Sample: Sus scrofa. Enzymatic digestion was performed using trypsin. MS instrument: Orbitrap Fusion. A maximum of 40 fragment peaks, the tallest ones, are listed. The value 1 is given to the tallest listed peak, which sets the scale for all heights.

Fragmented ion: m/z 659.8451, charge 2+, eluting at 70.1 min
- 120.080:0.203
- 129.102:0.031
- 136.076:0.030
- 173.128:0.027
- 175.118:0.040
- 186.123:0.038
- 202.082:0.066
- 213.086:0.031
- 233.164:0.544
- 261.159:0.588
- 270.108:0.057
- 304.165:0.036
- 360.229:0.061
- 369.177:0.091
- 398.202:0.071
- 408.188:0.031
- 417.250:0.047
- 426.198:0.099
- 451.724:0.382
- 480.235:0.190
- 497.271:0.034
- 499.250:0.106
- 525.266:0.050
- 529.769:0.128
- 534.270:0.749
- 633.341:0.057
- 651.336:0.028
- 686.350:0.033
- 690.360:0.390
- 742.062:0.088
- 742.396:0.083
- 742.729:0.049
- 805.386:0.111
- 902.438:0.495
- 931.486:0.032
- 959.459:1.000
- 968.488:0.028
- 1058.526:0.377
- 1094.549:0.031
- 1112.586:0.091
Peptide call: FLVGPDGVPVM[+31.9898]R (prob. 0.85) or other (prob. 0.15)
PTMs: dioxidation on M11
Molecular formula: C59H95N15O17S
Calculated mass: 1317.6751 Da
Precursor error: +0.4 ppm
Share of listed intensity explained: 85%
Bonds covered: 8 of 11
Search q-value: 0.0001
Neutral mass: 1317.676 Da
Residues whose order the peaks leave open: F1-L2, P9-M11
Fragment annotation:
120.080: immonium F
175.118: y1+
213.086: int PD
233.164: a2+
261.159: b2+
270.108: int GPD
360.229: b3+
369.177: int VGPD
417.250: b4+
451.724: y8++
480.235: y9++
529.769: y10++
534.270: y4+
633.341: y5+
651.336: p-NH3++
686.350: b7+
690.360: y6+
805.386: y7+
902.438: y8+
959.459: y9+
1058.526: y10+